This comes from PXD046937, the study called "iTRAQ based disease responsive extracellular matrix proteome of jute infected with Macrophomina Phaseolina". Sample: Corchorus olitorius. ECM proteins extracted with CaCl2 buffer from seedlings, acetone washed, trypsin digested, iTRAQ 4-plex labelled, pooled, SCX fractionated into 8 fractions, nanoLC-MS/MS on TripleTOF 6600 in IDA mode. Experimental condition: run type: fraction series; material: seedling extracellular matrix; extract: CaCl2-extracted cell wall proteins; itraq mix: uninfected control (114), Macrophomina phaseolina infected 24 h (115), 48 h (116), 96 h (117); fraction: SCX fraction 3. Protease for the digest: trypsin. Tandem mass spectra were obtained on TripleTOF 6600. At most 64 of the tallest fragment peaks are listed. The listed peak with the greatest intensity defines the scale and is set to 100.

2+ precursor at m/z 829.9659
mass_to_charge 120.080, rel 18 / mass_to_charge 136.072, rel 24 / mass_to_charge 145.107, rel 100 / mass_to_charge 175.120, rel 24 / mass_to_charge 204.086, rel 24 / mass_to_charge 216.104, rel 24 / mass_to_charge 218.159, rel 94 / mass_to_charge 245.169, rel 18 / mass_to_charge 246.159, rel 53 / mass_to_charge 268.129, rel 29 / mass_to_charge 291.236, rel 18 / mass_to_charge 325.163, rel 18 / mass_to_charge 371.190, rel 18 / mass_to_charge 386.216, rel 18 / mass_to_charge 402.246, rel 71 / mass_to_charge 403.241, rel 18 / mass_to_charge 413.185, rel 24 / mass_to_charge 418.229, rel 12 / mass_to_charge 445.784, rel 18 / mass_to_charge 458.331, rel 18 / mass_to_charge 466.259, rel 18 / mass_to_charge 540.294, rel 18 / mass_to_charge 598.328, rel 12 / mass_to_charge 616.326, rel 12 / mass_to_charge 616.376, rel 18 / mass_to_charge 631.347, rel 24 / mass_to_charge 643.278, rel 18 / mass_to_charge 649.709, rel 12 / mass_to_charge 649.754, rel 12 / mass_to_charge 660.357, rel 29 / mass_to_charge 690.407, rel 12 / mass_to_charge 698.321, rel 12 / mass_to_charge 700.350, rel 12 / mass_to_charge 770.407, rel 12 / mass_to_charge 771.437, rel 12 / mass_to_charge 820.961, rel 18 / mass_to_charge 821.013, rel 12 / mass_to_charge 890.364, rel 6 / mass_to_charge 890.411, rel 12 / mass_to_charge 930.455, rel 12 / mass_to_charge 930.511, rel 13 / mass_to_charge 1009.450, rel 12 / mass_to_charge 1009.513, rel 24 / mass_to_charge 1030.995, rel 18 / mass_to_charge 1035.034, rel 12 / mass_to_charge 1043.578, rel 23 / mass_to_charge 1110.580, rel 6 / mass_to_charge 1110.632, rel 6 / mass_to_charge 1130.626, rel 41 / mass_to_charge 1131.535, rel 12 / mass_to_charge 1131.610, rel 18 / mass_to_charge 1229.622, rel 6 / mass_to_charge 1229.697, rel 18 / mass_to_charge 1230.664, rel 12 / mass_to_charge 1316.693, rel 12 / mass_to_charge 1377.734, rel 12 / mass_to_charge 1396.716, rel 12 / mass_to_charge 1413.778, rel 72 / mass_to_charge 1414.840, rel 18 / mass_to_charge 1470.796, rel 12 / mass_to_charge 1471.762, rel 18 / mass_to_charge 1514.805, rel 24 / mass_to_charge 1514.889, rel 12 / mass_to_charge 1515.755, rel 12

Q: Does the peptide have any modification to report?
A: Yes. To be listed: an iTRAQ 4-plex tag on the N-terminus.

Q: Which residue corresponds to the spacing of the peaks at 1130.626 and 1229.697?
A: A gap of 99.071 fits valine (V), residue mass 99.068.

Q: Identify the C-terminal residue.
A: Arginine, i.e. R.

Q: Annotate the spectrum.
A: 175.120 y(1) +R, 402.246 y(4) +LGG, 930.511 y(9), 1130.626 y(11) +SI, 1229.697 y(12) +V, 1413.778 y(14) +PS, 246.159 b(1) +(itraq4)-T, 1043.578 b(9), 598.328 b(5)-H2O, 218.159 a(1), 820.961 precursor-H2O^2+

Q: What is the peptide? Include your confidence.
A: (itraq4)-TPSVSINTVVDLGGR (very high)

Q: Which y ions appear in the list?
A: y1, y4, y9, y11, y12 and y14.